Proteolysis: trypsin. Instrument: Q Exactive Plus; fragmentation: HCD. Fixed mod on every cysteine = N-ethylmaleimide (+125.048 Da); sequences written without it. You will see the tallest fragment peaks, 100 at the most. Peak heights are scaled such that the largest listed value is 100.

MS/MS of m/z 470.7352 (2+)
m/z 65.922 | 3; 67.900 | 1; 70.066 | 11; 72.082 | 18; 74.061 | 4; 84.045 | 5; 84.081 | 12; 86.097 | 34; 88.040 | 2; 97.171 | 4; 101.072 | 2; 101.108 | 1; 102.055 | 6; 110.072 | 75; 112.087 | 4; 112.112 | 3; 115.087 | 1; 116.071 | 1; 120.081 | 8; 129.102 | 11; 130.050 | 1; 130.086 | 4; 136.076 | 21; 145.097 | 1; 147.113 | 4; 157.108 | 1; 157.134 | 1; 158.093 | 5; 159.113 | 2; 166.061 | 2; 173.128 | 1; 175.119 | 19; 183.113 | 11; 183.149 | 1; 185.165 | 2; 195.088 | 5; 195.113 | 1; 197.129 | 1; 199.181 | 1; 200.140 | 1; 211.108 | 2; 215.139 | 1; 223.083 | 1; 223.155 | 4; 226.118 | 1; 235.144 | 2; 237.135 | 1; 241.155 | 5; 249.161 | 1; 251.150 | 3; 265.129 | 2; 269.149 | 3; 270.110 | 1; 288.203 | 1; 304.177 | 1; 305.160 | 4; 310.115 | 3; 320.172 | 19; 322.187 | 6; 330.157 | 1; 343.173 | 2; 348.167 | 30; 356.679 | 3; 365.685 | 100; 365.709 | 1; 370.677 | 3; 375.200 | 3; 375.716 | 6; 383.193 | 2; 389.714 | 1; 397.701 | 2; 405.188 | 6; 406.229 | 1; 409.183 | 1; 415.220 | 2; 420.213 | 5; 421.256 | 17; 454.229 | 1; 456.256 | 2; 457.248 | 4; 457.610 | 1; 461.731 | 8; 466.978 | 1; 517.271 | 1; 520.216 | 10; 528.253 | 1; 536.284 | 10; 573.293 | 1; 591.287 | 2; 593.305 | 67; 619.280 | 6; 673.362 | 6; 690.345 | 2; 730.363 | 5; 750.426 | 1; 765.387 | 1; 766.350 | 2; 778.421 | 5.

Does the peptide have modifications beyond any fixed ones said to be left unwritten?
Yes, this peptide has cyclisation to pyroglutamate on the N-terminus.

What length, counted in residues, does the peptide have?
It has 8 residues.

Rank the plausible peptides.
(-17.03)-QVHGDVFR
ID confidence: 0.99

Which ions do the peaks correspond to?
immonium V at 72.082; a1 at 84.045; immonium D at 88.040; immonium Q at 101.072; immonium H at 110.072; immonium R-NH3 at 112.087; immonium F at 120.081; y1-H2O at 157.108; y1-NH3 at 158.093; y1 at 175.119; a2 at 183.113; HG internal at 195.088; b2 at 211.108; VH internal at 237.135; y2-H2O at 304.177; y2-NH3 at 305.160; HGD internal at 310.115; a3 at 320.172; y2 at 322.187; b3-H2O at 330.157; b3 at 348.167; y6-H2O²⁺ at 356.679; y6²⁺ at 365.685; b4 at 405.188; VHGD internal at 409.183; y7²⁺ at 415.220; y3 at 421.256; precursor-H2O²⁺ at 461.731; b5 at 520.216; y4 at 536.284; a6 at 591.287; y5 at 593.305; b6 at 619.280; y6 at 730.363; b7 at 766.350

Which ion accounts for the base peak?
Ion: y6²⁺. m/z: 365.685. Corresponds to the last 6 residues (HGDVFR), charge 2+.

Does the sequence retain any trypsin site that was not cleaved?
Zero missed sites.